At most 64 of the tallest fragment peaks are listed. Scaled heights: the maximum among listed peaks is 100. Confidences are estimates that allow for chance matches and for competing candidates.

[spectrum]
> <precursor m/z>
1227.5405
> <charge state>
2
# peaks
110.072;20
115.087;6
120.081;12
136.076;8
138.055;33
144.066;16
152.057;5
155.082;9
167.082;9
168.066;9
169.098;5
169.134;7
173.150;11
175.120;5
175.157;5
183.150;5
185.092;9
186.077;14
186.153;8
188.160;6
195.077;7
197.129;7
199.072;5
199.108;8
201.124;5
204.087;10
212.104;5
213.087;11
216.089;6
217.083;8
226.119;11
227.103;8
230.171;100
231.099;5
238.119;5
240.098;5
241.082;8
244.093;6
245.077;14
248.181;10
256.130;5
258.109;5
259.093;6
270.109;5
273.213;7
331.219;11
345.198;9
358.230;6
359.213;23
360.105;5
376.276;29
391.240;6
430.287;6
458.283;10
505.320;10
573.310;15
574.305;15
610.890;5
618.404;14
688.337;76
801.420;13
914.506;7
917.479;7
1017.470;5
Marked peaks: {"376.28": "y1", "505.32": "y2", "618.40": "y3", "359.21": "b1", "458.28": "b2", "573.31": "b3", "688.34": "b4", "801.42": "b5", "914.51": "b6", "917.48": "y6-H3PO4", "331.22": "a1", "430.29": "a2", "244.09": "int(GEG)", "230.17": "tag ion"}
Ranked matches:
1. (+229.16)-EVDDILGEGS(+79.97)DDS(+79.97)DIEK(+229.16)	confident
Share of listed intensity explained: 44% | From protein: RNA polymerase II subunit A C-terminal domain phosphatase (Ctdp1, Q7TSG2) | Location: 851-867 | Protein's organism: Mus musculus | Precursor neutral mass: 2453.066 Da

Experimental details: The material is from Mus musculus. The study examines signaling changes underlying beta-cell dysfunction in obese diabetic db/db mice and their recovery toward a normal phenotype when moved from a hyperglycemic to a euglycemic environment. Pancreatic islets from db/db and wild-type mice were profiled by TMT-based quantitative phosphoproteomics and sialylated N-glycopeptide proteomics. Conditions of this sample: strain: C57BL/6J; material: pancreatic islets.